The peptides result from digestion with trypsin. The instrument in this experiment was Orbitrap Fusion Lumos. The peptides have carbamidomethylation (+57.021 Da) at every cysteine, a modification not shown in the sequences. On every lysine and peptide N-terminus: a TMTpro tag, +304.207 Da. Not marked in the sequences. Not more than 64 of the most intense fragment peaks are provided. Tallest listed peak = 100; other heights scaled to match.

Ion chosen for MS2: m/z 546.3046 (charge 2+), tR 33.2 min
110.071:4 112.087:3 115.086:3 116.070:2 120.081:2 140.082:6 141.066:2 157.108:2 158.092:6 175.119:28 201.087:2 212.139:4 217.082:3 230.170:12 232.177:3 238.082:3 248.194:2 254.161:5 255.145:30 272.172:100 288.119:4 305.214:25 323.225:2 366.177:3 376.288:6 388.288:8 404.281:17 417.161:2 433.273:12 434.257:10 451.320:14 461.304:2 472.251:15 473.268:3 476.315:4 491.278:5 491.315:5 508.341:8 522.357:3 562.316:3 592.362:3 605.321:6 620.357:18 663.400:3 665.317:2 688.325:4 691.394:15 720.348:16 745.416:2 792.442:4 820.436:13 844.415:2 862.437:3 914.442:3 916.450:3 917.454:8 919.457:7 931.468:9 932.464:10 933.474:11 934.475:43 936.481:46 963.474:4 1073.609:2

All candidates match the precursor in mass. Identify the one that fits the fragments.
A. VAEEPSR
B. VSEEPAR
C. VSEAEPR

C; VSEAEPR.

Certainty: 99%
Peaks accounted for: 175.119 = y1 | 272.172 = y2 | 472.251 = y4 | 688.325 = y6 | 404.281 = b1 | 491.315 = b2 | 620.357 = b3 | 691.394 = b4 | 820.436 = b5 | 157.108 = y1-H2O | 158.092 = y1-NH3 | 254.161 = y2-H2O | 255.145 = y2-NH3 | 376.288 = a1 | 592.362 = a3 | 663.400 = a4 | 792.442 = a5 | 201.087 = internal-EA | 217.082 = internal-SE | 288.119 = internal-SEA | 417.161 = internal-SEAE | 112.087 = imm R-NH3 | 305.214 = cleaved tag